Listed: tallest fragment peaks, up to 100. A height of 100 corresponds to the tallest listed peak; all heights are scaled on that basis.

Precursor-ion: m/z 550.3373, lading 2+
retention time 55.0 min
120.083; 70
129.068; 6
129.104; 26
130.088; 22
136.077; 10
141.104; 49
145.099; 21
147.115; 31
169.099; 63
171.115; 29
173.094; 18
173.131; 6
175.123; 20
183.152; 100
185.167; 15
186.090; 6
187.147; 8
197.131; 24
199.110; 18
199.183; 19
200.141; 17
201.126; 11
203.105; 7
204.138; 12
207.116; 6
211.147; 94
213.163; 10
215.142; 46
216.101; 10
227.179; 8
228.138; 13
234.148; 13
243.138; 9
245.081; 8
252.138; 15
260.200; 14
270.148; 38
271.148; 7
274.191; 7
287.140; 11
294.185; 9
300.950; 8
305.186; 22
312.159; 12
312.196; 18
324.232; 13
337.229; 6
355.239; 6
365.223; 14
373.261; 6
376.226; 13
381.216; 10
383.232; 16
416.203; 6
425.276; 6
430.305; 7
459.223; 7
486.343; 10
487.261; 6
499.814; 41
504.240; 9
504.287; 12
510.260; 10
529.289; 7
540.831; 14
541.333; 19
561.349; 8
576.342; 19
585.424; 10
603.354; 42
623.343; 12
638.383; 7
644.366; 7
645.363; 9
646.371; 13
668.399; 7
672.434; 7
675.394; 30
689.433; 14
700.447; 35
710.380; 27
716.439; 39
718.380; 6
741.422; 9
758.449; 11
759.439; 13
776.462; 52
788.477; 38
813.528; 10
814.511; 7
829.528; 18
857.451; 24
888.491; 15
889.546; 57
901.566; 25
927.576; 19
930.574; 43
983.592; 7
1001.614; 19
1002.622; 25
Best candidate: TPLLNMAVLK (confidence 99%)
Modified residues: none | Chemical formula: C50H90N12O13S | Calculated mass: 1098.6471 Da | Precursor error: +11.8 ppm | Precursor neutral mass: 1098.660 Da | Order not shown by the fragments: A7-V8
Peak identities: {"129.10": "y(1)-H2O", "130.09": "y(1)-NH3", "147.12": "y(1)", "171.12": "a(2)", "199.11": "b(2)", "260.20": "y(2)", "294.19": "b(3)-H2O", "312.20": "b(3)", "430.31": "y(4)", "499.81": "y(9)++", "541.33": "parent-H2O++", "561.35": "y(5)", "675.39": "y(6)", "788.48": "y(7)", "901.57": "y(8)"}
Further peaks fit a co-eluting peptide: PATLLVQAASK, charge 2, m/z 549.83; its peaks: b(2) 169.10, y(2) 234.15, b(3) 270.15, y(3) 305.19, y(4) 376.23, b(4) 383.23, y(5) 504.29, y(6) 603.35, y(7) 716.44, y(8) 829.53, y(9) 930.57, y(10) 1001.61

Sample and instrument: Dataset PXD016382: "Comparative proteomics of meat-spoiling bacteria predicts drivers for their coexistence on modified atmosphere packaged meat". Conditions of this sample: material: bacterial cells; medium: meat simulation medium; time: exponential growth phase. Proteins were digested with trypsin. Fragment spectra were generated by HCD and measured on Q Exactive HF-X.